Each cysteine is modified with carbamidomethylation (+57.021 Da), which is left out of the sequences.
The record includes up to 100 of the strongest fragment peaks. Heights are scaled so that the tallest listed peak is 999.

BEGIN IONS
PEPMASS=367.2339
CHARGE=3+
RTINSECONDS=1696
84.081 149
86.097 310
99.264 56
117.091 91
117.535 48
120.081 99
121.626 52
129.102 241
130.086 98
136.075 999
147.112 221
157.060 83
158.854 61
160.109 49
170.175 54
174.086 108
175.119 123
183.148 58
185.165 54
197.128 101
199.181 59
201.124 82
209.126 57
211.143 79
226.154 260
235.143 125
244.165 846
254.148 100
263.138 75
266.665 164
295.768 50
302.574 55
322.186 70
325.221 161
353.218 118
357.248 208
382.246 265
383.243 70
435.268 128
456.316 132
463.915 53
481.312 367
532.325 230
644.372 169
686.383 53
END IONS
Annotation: 147.112 is y1 +K, 244.165 is y2 +P, 357.248 is y3 +L, 456.316 is y4 +V, 226.154 is b2 +KP, 325.221 is b3 +V, 382.246 is b4 +G, 481.312 is b5 +V, 644.372 is b6 +Y, 129.102 is y1-H2O, 130.086 is y1-NH3, 209.126 is b2-NH3, 183.148 is int(LP-CO), 197.128 is int(PV), 211.143 is int(LP), 235.143 is int(VY-CO), 254.148 is int(PVG), 263.138 is int(VY), 353.218 is int(PVGV), 84.081 is immonium K-NH3, 86.097 is immonium L/I, 136.075 is immonium Y
Candidate peptides: {"KPVGVYVLPK": "99%"}
PTMs: none
Calculated monoisotopic mass: 1098.6801 Da
Precursor error: -0.2 ppm
Explained intensity: 73%
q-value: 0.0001
Observed mass: 1098.680 Da
Order taken from the database: K1-P2

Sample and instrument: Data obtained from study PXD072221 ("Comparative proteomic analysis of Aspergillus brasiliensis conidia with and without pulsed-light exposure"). Species sampled: Aspergillus brasiliensis CBS 101740. Enzyme: trypsin. Spectrometer: Q Exactive HF.